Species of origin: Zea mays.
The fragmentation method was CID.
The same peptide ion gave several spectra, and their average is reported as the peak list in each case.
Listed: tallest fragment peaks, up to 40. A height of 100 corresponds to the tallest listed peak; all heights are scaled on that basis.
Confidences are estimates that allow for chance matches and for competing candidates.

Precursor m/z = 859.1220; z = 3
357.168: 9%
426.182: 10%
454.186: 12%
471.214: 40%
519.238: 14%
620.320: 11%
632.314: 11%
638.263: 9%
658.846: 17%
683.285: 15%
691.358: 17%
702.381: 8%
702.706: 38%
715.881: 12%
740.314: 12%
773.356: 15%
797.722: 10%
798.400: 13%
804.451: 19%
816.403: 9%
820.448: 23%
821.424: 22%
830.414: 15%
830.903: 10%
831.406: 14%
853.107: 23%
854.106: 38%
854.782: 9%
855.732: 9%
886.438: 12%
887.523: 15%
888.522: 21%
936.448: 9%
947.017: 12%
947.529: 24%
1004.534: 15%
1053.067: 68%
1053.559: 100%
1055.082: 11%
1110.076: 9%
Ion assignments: 620.32 [y6], 691.36 [y7], 804.45 [y8], 658.85 [y12^2], 820.45 [y15^2], 947.02 [y18^2], 1004.53 [y19^2], 1053.07 [y20^2], 1110.08 [y21^2], 821.42 [y24^3], 357.17 [b4], 471.21 [b5], 683.29 [b7], 740.31 [b8], 936.45 [b10], 886.44 [b17^2], 454.19 [b5-NH3], 853.11 [prec-H2O^3], 947.53 [y18^2 M+1], 1053.56 [y20^2 M+1]
Peptide call: LAGDNPDGPVPLLFDHILAISSSAR
Certainty: very likely
Other candidates: none
Mods: none; Molecular formula: C115H183N31O36; Residues the ladder does not order: A2-D4, P9-V10, P11-L13, F14-I17, I20-R25